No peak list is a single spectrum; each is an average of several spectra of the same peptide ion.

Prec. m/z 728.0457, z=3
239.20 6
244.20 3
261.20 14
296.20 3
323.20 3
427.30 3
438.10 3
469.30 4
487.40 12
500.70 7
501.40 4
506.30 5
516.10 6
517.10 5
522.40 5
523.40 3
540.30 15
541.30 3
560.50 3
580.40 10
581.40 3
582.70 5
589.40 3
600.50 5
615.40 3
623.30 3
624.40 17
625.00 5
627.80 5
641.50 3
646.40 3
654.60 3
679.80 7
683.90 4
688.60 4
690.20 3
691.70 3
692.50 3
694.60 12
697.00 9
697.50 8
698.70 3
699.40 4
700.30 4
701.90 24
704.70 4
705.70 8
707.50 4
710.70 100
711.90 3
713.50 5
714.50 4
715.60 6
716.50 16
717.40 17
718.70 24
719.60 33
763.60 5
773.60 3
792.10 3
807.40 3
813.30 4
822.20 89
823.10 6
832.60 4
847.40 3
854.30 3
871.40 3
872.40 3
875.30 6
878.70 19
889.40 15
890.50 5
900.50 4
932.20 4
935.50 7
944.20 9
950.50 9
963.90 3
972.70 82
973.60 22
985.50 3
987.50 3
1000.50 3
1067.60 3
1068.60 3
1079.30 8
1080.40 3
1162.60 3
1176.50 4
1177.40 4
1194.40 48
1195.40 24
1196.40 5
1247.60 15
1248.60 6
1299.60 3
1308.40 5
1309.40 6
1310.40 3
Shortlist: {"THGMLPGLQPYSHYVLNVR": 0.99}
Theoretical neutral mass: 2181.1153 Da
From protein: Neuronal cell adhesion molecule (Nrcam, P97686)
Protein positions: 911-929
Organism: Rattus norvegicus
Assigned peaks:
  501.40 y4
  600.50 y5
  900.50 y7
  987.50 y8
  1247.60 y10
  624.40 y10++
  822.20 y14++
  878.70 y15++
  944.20 y16++
  972.70 y17++
  239.20 b2
  296.20 b3
  427.30 b4
  540.30 b5
  807.40 b8
  935.50 b9
  710.70 b13++
  694.60 y18+++ or b7
  889.40 b16-NH3++ or b16-H2O++
  541.30 b5 isotope
  1248.60 y10 isotope

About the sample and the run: The biological source of the sample is Rattus norvegicus. The technique used to fragment the peptides was CID. Expect fragment mass errors of up to 0.5 m/z.